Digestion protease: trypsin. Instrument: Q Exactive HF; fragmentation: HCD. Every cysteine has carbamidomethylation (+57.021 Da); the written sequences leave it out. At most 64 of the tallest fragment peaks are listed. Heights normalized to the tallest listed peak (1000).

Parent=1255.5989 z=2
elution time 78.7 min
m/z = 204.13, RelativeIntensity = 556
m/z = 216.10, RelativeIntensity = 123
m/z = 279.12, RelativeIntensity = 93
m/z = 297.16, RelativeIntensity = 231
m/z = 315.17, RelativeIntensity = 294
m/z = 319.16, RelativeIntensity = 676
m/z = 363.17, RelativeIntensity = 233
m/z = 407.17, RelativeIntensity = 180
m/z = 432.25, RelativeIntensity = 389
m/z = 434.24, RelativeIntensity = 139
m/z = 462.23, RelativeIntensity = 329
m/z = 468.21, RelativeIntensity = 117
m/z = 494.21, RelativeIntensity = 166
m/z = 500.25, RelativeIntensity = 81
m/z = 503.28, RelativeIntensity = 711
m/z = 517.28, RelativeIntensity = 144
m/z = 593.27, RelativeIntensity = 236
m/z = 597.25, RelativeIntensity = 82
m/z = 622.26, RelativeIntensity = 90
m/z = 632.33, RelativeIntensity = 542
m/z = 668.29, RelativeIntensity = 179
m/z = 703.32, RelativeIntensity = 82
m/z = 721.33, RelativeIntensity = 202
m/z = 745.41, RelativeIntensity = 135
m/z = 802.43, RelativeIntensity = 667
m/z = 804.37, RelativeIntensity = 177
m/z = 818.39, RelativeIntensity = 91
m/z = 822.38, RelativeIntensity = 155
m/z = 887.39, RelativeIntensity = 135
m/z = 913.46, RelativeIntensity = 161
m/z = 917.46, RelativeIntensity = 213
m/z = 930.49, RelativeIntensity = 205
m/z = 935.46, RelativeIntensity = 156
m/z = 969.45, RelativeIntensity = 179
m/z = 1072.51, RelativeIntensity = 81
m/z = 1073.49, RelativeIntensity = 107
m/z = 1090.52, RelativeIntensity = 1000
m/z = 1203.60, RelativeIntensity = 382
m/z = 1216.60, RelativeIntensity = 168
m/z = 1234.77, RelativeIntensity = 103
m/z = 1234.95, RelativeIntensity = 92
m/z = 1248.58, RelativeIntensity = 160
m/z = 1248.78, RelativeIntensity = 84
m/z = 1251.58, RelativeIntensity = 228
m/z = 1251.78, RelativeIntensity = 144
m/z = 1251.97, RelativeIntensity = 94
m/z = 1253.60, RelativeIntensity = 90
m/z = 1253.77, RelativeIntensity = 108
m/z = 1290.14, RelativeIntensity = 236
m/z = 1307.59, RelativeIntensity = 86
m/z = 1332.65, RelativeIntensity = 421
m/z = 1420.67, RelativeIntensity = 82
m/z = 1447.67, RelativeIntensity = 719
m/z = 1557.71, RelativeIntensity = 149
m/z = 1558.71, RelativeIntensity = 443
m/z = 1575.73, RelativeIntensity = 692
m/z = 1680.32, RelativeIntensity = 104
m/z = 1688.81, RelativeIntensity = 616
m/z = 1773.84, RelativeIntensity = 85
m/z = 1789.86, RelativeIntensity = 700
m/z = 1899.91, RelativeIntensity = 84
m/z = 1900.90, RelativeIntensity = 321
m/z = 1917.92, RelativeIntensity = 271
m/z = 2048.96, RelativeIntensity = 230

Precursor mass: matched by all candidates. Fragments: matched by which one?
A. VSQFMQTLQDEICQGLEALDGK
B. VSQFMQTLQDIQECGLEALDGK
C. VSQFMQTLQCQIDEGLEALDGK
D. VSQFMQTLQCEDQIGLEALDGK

VSQFMQTLQDEICQGLEALDGK (A).

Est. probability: 99%
Peak annotations:
1090.52	y10
1447.67	y13
503.28	y5
1789.86	y16
1575.73	y14
319.16	y3
802.43	y8
1688.81	y15
204.13	y2
632.33	y6
1558.71	y14-NH3
1332.65	y12
432.25	y4
1203.60	y11
462.23	b4
1900.90	y17-NH3
315.17	b3
1917.92	y17
593.27	b5
363.17	internal SQF
297.16	b3-H2O
2048.96	y18
917.46	b8-H2O
930.49	y9
721.33	b6
407.17	internal QFM
804.37	b7-H2O
494.21	internal SQFM
913.46	y9-NH3
935.46	b8
822.38	b7
434.24	a4
745.41	y7
216.10	internal SQ
1073.49	y10-NH3
279.12	internal FM
1307.59	b11
1899.91	y17-H2O
703.32	b6-H2O
1420.67	b12
1072.51	y10-H2O